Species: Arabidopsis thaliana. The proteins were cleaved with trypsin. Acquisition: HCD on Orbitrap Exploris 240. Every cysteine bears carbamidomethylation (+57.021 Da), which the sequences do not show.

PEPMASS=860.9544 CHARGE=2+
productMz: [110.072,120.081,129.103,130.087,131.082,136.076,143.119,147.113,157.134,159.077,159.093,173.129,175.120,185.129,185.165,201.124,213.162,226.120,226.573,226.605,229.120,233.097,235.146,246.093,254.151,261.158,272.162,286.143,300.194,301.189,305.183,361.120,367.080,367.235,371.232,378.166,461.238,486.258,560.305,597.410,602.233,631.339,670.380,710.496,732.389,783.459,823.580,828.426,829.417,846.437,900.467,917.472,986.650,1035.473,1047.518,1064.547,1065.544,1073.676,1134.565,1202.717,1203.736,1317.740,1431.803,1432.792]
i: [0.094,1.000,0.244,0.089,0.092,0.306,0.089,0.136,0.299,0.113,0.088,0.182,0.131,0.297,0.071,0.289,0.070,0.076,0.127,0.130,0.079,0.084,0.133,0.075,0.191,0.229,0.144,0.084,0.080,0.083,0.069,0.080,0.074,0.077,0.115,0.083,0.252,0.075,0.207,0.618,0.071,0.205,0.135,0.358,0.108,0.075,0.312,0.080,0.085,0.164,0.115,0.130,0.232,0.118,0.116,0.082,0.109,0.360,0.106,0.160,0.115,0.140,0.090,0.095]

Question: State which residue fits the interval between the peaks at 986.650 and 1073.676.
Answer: The difference is 87.026, which corresponds to serine (S), residue mass 87.032.

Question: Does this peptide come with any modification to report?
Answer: Negative.

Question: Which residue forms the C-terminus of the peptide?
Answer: Arginine, R.

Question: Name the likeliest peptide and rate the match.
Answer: SAMNDESYILPVLLR
Est. probability: 0.99

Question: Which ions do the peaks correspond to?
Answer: a2 at 131.082 | imm Y at 136.076 | b2 at 159.077 | y1 at 175.120 | internal-MND at 361.120 | y5 at 597.410 | y6 at 710.496 | y7 at 823.580 | y8 at 986.650 | y9 at 1073.676 | y10 at 1202.717 | y11 at 1317.740 | y12 at 1431.803

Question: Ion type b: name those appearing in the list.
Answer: b2.

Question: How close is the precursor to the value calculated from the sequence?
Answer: The m/z should be 860.9506 in theory, so the error is +4.5 ppm.